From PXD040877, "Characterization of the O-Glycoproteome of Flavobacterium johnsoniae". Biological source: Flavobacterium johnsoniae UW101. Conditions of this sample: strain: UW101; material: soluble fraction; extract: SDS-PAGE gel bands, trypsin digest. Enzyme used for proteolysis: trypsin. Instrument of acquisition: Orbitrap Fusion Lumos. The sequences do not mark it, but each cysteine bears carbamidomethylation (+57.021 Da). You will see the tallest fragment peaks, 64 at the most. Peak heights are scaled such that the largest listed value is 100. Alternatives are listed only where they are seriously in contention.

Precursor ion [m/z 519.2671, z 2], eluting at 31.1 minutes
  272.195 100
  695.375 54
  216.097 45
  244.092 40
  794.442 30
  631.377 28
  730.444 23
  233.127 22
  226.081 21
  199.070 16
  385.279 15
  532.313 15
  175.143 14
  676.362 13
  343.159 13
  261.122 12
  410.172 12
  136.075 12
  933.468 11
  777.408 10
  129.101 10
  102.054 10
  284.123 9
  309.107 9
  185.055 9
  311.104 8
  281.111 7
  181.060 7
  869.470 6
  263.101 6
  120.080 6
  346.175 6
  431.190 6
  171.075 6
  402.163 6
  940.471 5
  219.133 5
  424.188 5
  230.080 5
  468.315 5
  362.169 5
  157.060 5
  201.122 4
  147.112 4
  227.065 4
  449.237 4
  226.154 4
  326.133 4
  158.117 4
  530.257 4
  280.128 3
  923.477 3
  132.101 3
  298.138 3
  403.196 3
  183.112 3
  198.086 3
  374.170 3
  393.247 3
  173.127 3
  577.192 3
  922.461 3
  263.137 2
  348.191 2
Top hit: PYTPADFVK
Certainty: 85%
Not ruled out: something unlisted - 15%
Mods: none
Intensity explained: 15%
Bond coverage: 6 of 8
Labelled peaks: 120.080: imm(F) | 129.101: y1-H2O | 136.075: imm(Y) | 147.112: y1 | 233.127: a2 | 261.122: b2 | 362.169: b3 | 393.247: y3 | 530.257: b5 | 676.362: y6 | 777.408: y7 | 922.461: y8-H2O | 940.471: y8